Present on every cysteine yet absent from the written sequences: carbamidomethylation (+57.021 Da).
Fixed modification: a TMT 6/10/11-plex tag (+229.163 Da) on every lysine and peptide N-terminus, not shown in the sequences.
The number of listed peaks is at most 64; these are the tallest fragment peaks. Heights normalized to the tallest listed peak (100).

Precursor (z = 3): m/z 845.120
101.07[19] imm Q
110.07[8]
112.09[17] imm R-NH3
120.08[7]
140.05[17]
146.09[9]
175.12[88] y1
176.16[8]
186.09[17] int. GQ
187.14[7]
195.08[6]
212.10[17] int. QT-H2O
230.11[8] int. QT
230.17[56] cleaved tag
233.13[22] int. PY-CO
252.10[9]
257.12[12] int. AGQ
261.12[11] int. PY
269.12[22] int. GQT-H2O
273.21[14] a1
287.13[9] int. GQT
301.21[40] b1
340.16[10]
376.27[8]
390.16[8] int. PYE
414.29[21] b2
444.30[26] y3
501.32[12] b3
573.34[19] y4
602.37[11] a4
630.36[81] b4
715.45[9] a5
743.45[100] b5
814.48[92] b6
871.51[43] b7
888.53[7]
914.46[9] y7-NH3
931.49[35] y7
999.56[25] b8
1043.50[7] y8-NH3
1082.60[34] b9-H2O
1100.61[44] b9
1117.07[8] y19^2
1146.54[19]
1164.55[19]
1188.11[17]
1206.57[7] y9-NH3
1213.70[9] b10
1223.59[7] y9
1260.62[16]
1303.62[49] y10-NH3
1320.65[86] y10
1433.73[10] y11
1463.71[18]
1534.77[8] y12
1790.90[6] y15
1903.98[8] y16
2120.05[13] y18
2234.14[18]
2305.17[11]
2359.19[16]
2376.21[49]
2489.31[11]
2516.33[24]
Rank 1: ALSEIAGQTLPYETQEEIRR
How sure: 99%
Alternative assignments: none
Modified residues: only the fixed ones
Calculated monoisotopic mass: 2532.3387 Da
Bond coverage: 15 of 19
Protein match: NADH-ubiquinone oxidoreductase 75 kDa subunit, mitochondrial (NEMVEDRAFT_v1g226219, A7RI03)
Observed mass: 2532.338 Da

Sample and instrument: Taxonomy: Nematostella vectensis. Proteins were subjected to digestion with trypsin. Spectra from Q Exactive.